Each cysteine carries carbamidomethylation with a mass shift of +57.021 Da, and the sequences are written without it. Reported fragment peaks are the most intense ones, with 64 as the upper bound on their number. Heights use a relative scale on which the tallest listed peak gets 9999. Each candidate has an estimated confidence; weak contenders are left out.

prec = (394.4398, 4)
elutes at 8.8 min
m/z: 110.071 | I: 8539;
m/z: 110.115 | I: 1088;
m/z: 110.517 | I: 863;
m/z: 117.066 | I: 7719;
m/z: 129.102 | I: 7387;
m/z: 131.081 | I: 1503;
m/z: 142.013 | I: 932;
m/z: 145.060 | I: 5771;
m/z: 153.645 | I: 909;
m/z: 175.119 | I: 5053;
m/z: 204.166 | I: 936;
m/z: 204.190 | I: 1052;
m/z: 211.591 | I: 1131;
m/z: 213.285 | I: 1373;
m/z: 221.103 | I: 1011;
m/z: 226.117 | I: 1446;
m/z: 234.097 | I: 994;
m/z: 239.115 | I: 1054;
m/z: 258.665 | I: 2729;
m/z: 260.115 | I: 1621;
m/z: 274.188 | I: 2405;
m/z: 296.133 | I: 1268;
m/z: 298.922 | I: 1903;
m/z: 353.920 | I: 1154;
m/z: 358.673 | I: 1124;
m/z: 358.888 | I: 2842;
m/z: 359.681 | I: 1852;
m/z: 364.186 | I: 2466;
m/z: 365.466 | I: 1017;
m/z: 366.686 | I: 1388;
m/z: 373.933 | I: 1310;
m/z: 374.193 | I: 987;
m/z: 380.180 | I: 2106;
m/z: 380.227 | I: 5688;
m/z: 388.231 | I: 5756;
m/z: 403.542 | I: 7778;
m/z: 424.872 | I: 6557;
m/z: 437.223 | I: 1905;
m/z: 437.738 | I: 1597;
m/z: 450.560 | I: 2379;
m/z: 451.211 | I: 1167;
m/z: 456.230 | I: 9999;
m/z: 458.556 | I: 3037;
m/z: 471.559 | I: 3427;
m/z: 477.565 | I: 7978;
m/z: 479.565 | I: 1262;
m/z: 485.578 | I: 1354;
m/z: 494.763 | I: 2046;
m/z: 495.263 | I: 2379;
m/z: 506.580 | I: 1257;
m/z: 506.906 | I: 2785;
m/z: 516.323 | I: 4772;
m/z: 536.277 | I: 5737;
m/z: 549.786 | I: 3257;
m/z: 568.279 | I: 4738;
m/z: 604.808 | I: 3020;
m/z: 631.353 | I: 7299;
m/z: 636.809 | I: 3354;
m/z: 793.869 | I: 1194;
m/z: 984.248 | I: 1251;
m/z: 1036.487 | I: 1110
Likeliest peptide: GSGTHM(ox)NDKDKNVR
ID confidence: 0.99
Chemical formula: C61H103N23O24S
Precursor error: +2.1 ppm
Share of listed intensity explained: 57%
Neutral mass: 1573.730 Da
Residues the ladder does not order: none
Fragment matches: {"Imm-H": 110.071, "a2": 117.066, "b2": 145.060, "y1": 175.119, "b5-H2O++": 211.591, "internal TH-H2O": 221.103, "internal TH": 239.115, "y4++": 258.665, "y2": 274.188, "internal GTH": 296.133, "y6++": 380.227, "y3": 388.231, "y10+++": 424.872, "y7++": 437.738, "y11+++": 458.556, "y12+++": 477.565, "y8++": 494.763, "y8++ isotope": 495.263, "y13+++": 506.580, "y4": 516.323, "y9-CH4SO++": 536.277, "y9++": 568.279, "y10-CH4SO++": 604.808, "y5": 631.353, "y10++": 636.809}

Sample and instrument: The sample is from Mus musculus. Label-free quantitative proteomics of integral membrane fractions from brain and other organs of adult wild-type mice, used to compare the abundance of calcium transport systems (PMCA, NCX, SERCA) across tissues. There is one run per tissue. Sample conditions: genotype: wild type; material: lung; extract: integral membrane fraction (carbonate-extracted); time: adult. Proteolytic enzyme: trypsin.